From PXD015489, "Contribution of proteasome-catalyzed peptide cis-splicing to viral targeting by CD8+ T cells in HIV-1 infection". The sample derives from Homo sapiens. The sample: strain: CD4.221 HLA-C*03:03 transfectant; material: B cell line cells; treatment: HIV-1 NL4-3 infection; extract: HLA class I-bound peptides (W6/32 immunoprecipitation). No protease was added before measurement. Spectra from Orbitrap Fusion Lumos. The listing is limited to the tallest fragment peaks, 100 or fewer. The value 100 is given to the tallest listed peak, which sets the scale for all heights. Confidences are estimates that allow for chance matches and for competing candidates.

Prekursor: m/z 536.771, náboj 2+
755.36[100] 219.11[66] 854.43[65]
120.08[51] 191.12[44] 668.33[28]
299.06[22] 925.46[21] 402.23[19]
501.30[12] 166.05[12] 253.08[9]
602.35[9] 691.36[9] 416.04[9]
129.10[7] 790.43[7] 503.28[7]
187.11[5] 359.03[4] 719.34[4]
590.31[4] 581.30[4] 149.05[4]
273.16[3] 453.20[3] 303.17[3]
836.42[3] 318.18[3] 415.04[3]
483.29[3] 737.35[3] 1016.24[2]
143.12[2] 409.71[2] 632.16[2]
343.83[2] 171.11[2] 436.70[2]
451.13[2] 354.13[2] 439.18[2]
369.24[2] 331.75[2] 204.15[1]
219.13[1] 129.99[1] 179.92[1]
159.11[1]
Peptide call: FAVSSKVTSM[+15.9949] (almost certain)
Modifications: oxidation on M10 | Elemental formula: C46H77N11O16S | Share of listed intensity explained: 80% | Bonds covered: 9 of 9 | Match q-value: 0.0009 | From protein: Charged multivesicular body protein 2b (CHMP2B, Q9UQN3) | Order not shown by the fragments: none
Peaks accounted for: 120.08 [immonium F] | 143.12 [int. AV-CO] | 159.11 [int. VS-CO] | 166.05 [y1] | 171.11 [int. AV] | 187.11 [int. VS] | 191.12 [a2] | 219.11 [b2] | 253.08 [y2] | 303.17 [int. SSK] | 318.18 [b3] | 354.13 [y3] | 402.23 [int. VSSK] | 453.20 [y4] | 581.30 [y5] | 668.33 [y6] | 691.36 [y7-CH4SO] | 737.35 [y7-H2O] | 755.36 [y7] | 790.43 [y8-CH4SO] | 836.42 [y8-H2O] | 854.43 [y8] | 925.46 [y9]